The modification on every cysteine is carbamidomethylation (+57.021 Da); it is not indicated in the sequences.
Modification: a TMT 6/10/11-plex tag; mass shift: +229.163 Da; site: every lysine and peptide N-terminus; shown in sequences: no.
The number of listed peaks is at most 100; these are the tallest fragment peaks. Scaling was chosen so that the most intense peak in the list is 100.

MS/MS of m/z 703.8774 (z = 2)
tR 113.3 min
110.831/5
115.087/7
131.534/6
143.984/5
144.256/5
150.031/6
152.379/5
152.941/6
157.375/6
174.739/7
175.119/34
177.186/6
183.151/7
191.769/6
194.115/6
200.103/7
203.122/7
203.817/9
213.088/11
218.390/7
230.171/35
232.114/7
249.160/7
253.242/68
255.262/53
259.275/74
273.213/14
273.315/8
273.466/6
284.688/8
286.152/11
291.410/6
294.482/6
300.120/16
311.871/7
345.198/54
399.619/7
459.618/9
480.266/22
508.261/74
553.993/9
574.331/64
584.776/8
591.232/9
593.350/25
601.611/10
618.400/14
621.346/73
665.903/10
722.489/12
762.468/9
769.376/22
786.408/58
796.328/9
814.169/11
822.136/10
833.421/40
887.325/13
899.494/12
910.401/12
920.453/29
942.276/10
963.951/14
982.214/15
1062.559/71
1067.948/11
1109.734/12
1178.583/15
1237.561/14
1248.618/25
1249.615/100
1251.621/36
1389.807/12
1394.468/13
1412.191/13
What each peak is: 175.119 y1; 574.331 y5; 786.408 y7; 899.494 y8; 1062.559 y9; 345.198 b1; 508.261 b2; 621.346 b3; 833.421 b5; 920.453 b6; 286.152 y2-NH3; 480.266 a2; 593.350 a3; 200.103 internal AQ; 213.088 internal PD; 300.120 internal PDS; 230.171 intact tag
Matches:
* DYIPDSLAQR (confidence 99%)
Modifications: only the fixed ones
Chemical formula: C59[13C]4H100N15[15N]O20
Monoisotopic mass: 1405.7404 Da
Precursor mass error: -0.1 ppm
Share of listed intensity explained: 43%
Bond coverage: 6 of 9
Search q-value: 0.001
Source protein: WW domain-containing oxidoreductase (MGAL_10B022414, A0A8B6EIP0)
Protein positions: 317-326
Species: Mytilus galloprovincialis
Neutral mass: 1405.740 Da

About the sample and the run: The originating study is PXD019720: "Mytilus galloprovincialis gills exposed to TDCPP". Sample source (organism): Mytilus galloprovincialis. The sample: run type: fraction series; material: gills; mixed conditions: control, solvent control (acetone) and TDCPP 10 µg/L at 7 and 28 days; extract: high pH reversed-phase peptide fraction; fraction: fraction 2. The peptides come from proteins digested with trypsin. The mass spectrometer was LTQ Orbitrap Elite.